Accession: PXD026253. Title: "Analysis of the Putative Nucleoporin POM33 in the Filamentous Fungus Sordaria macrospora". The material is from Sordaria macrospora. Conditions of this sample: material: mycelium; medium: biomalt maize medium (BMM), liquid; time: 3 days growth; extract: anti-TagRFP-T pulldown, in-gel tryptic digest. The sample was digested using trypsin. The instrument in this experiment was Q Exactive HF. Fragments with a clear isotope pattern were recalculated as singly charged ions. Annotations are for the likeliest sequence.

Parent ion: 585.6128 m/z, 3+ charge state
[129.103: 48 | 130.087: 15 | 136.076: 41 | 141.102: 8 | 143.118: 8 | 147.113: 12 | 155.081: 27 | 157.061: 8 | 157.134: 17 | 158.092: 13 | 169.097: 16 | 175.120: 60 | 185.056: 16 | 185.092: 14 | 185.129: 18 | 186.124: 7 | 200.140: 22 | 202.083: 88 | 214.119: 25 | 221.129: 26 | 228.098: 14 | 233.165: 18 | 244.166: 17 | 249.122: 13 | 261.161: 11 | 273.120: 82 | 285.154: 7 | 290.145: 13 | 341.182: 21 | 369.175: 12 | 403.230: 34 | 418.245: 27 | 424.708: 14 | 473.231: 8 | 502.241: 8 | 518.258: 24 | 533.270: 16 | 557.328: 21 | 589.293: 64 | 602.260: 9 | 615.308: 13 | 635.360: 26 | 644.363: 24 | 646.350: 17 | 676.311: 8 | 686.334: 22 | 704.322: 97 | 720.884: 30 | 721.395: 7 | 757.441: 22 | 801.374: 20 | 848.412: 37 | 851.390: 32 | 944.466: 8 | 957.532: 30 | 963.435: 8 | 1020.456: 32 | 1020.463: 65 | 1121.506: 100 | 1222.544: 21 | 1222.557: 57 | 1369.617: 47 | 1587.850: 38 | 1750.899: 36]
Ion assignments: [(175.12, "y1"), (290.15, "y2"), (418.25, "y3"), (646.35, "y5"), (848.41, "y7"), (424.71, "y7++"), (963.44, "y8"), (1020.46, "y9"), (1121.51, "y10"), (1369.62, "y12"), (202.08, "b2"), (273.12, "b3"), (533.27, "b5"), (1222.56, "b12"), (158.09, "y1-NH3"), (676.31, "y12-H2O++"), (185.06, "b2-NH3"), (369.18, "b4-NH3")]
Rank 1: SNALFTTGDSDLDKDR
Confidence: almost certain
Modified residues: none
Precursor mass error: +2.7 ppm
Backbone bonds with an ion: 13 of 15
From protein: Vacuolar protein sorting/targeting protein 10 (SMACR_04327, A0A8S9A505)
Residues: 183-198
Species: Sordaria macrospora
Stretches of unproven order: S1-N2, S10-D11